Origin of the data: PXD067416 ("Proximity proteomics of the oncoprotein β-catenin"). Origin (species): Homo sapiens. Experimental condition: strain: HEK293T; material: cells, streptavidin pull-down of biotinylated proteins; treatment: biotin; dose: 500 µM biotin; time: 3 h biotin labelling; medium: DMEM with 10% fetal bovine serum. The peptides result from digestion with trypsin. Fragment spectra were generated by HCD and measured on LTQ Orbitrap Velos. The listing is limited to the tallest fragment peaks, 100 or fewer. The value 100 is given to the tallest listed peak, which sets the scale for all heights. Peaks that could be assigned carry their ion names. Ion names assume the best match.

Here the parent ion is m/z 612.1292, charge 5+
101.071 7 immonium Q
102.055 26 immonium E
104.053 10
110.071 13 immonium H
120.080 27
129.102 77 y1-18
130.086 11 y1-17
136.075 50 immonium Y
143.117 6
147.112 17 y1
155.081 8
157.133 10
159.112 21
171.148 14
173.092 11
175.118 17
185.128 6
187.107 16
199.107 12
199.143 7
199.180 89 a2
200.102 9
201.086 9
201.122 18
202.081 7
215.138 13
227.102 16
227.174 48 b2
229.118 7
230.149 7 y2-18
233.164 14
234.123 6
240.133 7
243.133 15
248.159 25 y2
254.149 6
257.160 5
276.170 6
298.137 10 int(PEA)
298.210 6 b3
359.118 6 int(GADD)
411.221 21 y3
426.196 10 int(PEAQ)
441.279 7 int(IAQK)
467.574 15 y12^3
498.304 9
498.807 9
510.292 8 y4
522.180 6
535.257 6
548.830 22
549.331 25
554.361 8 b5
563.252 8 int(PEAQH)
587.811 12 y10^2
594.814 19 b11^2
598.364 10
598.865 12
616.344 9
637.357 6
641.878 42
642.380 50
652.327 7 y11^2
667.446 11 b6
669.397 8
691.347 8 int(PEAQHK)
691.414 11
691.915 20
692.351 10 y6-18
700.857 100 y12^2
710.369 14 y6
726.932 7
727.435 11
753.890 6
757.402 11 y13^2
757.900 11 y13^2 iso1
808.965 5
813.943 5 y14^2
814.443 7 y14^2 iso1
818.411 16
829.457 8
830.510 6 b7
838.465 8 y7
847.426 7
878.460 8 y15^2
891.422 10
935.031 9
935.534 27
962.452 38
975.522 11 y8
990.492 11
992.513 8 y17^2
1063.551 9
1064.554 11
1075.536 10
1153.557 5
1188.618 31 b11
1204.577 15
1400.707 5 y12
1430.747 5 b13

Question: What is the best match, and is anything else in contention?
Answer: IIAQKIYGADDIELLPEAQHKAEVYTK, 99%

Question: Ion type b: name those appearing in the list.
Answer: b2, b3, b5, b6, b7, b11 and b13.

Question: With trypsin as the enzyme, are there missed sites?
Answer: The missed-cleavage count is 2, with no cut after K5 and K21.

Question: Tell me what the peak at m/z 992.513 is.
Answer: The peak at m/z 992.513 is y17^2: the last 17 residues (DIELLPEAQHKAEVYTK), charge 2+.

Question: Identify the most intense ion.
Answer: For m/z 700.857, the assignment is y12^2: the last 12 residues (PEAQHKAEVYTK), charge 2+.